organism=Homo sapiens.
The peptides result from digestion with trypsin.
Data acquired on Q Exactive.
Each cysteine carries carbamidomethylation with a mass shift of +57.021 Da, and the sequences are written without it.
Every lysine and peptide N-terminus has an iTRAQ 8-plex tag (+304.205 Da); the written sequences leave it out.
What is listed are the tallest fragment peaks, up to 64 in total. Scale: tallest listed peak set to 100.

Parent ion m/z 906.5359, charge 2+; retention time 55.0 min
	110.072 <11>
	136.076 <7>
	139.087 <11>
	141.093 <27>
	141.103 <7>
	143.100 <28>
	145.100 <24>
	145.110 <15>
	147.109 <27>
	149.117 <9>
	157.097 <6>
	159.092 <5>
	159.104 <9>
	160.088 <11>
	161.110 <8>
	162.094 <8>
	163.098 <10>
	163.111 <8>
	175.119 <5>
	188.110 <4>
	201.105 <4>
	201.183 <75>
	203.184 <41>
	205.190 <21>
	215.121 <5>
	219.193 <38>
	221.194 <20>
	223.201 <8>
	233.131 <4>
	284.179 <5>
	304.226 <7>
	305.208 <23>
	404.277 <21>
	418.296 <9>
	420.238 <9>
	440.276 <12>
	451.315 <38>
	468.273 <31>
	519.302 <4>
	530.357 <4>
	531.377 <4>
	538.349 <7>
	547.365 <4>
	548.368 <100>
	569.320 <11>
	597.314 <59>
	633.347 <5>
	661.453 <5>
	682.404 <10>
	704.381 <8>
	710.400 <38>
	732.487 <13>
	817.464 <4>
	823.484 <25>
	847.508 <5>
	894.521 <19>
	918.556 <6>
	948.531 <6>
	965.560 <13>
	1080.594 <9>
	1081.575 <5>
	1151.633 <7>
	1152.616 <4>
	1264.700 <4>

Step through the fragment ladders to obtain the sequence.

Since the precursor at m/z 906.5359 has charge 2+, its neutral mass is 1811.057 Da.

y ions read from the C-terminal end; the starting point is water plus a proton (19.018):
y1 451.315: +432.297 = K(+304.21)
y2 548.368: +97.053 = P
y3 661.453: +113.085 = L/I
y4 732.487: +71.034 = A
y5 847.508: +115.021 = maybe D
y6 918.556: +71.048 = A
The gap from the last y ion to the whole peptide (MH+) is 893.51, which corresponds to unidentified residues

b fragments, read from the N-terminus, starting with one proton (1.007):
b1 468.273: +467.266 = Y with the terminal +304.21
b2 597.314: +129.041 = E
b3 710.400: +113.086 = L/I
b4 823.484: +113.084 = L/I
b5 894.521: +71.037 = A
b6 965.560: +71.039 = A
b7 1080.594: +115.034 = maybe D
b8 1151.633: +71.039 = A
b9 1264.700: +113.067 = L/I
The last b ion falls 529.35 short of MH+ minus water, which corresponds to a gap that may be K(+304.21) + P (this step gives no order)

That gives YELLAA{115.034}ALPK; these steps do not settle the rest. Read L as L or I.

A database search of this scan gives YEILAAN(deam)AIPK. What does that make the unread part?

115.034 Da is N(deam), whose residues add up to 115.027.
Total: 1811.065 Da calculated, 1811.057 Da from the precursor.

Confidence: very strong
Peak identities: imm(Y) at 136.076; a1 at 440.276; y1 at 451.315; b1 at 468.273; y2-H2O at 530.357; y2 at 548.368; a2 at 569.320; b2 at 597.314; y3 at 661.453; a3 at 682.404; b3 at 710.400; y4 at 732.487; b4 at 823.484; y5 at 847.508; b5 at 894.521; y6 at 918.556; b6 at 965.560; b7 at 1080.594; b8 at 1151.633; b9 at 1264.700